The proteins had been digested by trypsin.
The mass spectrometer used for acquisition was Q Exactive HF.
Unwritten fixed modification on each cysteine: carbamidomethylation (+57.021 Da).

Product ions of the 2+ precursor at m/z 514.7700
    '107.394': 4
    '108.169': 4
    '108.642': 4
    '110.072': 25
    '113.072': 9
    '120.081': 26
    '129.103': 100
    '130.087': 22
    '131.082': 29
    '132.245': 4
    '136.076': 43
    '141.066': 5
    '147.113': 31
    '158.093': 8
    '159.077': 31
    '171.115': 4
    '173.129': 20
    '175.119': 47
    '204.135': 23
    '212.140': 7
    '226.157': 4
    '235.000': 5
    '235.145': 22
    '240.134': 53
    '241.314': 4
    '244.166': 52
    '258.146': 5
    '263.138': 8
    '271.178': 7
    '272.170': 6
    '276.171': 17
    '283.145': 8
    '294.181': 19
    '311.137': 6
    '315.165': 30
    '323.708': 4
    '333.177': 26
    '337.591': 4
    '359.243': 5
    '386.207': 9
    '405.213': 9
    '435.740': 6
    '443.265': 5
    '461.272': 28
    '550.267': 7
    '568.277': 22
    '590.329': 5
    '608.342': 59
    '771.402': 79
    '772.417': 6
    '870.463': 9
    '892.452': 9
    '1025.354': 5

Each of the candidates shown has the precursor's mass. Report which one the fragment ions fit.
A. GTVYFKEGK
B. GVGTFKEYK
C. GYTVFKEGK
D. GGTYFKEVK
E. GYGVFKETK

GTVYFKEGK (A). Ion matches (b and y): 12 for A, 3 for B, 6 for C, 1 for D and 1 for E.

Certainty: 90%
Ions assigned: 129.103 = y1-H2O, 771.402 = y6, 608.342 = y5, 240.134 = b3-H2O, 136.076 = immonium Y, 147.113 = y1, 159.077 = b2, 315.165 = y3-H2O, 131.082 = a2, 461.272 = y4, 120.081 = immonium F, 333.177 = y3, 204.135 = y2, 568.277 = b5, 235.145 = internal VY-CO, 130.087 = y1-NH3, 276.171 = internal FK, 405.213 = internal FKE, 386.207 = y6^2, 870.463 = y7, 283.145 = internal YF-CO, 263.138 = internal VY, 550.267 = b5-H2O, 311.137 = internal YF, 435.740 = y7^2, 258.146 = b3, 141.066 = b2-H2O, 443.265 = y4-H2O, 590.329 = y5-H2O